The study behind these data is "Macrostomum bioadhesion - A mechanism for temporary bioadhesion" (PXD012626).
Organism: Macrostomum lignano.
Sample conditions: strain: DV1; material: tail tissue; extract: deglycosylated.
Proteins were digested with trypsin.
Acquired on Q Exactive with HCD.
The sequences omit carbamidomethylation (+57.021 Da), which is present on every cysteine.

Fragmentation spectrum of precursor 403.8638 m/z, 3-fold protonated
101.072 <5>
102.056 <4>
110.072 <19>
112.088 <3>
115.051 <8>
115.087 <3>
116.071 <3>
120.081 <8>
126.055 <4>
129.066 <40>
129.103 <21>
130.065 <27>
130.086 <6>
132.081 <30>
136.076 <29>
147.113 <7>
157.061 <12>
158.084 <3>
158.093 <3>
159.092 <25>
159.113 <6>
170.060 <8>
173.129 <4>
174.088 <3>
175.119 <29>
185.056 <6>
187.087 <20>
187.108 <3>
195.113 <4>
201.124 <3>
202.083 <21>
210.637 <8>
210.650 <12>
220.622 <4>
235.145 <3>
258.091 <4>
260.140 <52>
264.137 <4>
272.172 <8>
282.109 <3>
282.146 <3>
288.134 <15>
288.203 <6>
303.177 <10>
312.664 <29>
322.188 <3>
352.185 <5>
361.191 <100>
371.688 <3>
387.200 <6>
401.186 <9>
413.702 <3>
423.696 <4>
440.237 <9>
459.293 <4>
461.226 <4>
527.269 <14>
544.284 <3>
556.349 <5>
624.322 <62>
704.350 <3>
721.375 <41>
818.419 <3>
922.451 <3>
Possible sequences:
  TWSNPPSHGAR	firm
Mods: none; Formula: C52H76N18O16; Monoisotopic mass: 1208.5687 Da; Mass error: +0.7 ppm; Bond coverage: 7 of 10; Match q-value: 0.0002; Order not shown by the fragments: T1-W2, S3-N4, G9-A10
Fragment annotation:
101.072 <5> = internal-GA-CO
102.056 <4> = ?
110.072 <19> = H immonium
112.088 <3> = R-NH3 immonium
115.051 <8> = ?
115.087 <3> = ?
116.071 <3> = ?
120.081 <8> = ?
126.055 <4> = ?
129.066 <40> = internal-GA
129.103 <21> = ?
130.065 <27> = ?
130.086 <6> = ?
132.081 <30> = ?
136.076 <29> = ?
147.113 <7> = ?
157.061 <12> = ?
158.084 <3> = ?
158.093 <3> = y1-NH3
159.092 <25> = W immonium
159.113 <6> = ?
170.060 <8> = ?
173.129 <4> = ?
174.088 <3> = internal-SN-CO
175.119 <29> = y1
185.056 <6> = ?
187.087 <20> = ?
187.108 <3> = ?
195.113 <4> = internal-PP
201.124 <3> = ?
202.083 <21> = internal-SN
210.637 <8> = ?
210.650 <12> = ?
220.622 <4> = y4²⁺
235.145 <3> = ?
258.091 <4> = ?
260.140 <52> = a2
264.137 <4> = y5²⁺
272.172 <8> = ?
282.109 <3> = ?
282.146 <3> = internal-PPS
288.134 <15> = b2
288.203 <6> = ?
303.177 <10> = y3
312.664 <29> = y6²⁺
322.188 <3> = ?
352.185 <5> = y7-H2O²⁺
361.191 <100> = y7²⁺
371.688 <3> = ?
387.200 <6> = ?
401.186 <9> = ?
413.702 <3> = ?
423.696 <4> = ?
440.237 <9> = y4
459.293 <4> = ?
461.226 <4> = ?
527.269 <14> = y5
544.284 <3> = ?
556.349 <5> = ?
624.322 <62> = y6
704.350 <3> = y7-NH3
721.375 <41> = y7
818.419 <3> = ?
922.451 <3> = y9